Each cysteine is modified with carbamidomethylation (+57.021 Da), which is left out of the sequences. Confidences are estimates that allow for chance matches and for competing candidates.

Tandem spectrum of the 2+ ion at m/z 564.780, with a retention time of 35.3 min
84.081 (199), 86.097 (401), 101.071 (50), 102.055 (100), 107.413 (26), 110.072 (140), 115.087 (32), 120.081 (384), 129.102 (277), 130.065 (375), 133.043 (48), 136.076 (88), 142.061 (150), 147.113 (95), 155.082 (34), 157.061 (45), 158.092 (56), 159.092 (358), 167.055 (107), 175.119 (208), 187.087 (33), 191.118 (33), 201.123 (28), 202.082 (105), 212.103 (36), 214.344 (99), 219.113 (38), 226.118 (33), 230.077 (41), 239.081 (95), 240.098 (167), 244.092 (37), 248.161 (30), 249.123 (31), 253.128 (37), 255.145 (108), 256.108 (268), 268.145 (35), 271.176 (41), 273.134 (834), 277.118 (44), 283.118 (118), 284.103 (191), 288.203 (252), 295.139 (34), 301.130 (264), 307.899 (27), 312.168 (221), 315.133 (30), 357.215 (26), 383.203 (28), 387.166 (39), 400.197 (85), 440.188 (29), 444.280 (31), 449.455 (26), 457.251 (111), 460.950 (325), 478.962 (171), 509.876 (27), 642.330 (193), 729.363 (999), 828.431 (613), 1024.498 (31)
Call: NWVSGQGAGPR
Posterior probability: 99%
Alternative assignments: nothing close
Mods: none
Molecular formula: C48H73N17O15
Calculated mass: 1127.5472 Da
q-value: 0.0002
Source protein: Elongation factor 3A (YEF3, P16521)
Organism: Saccharomyces cerevisiae
Specificity: one end was not made by the enzyme
Peak assignments: 101.071 -> immonium Q; 155.082 -> int(GP); 158.092 -> y1-NH3; 159.092 -> immonium W; 175.119 -> y1; 226.118 -> int(AGP); 255.145 -> y2-NH3; 273.134 -> a2; 283.118 -> b2-H2O; 284.103 -> b2-NH3; 301.130 -> b2; 312.168 -> y3-NH3; 383.203 -> y4-NH3; 400.197 -> b3; 457.251 -> y5; 642.330 -> y7; 729.363 -> y8; 828.431 -> y9

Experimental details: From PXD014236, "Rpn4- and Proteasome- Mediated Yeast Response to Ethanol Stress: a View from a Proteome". Sampled organism(s): Saccharomyces cerevisiae. Sample details: medium: YPD. Digested with trypsin. Spectra were acquired on Q Exactive HF.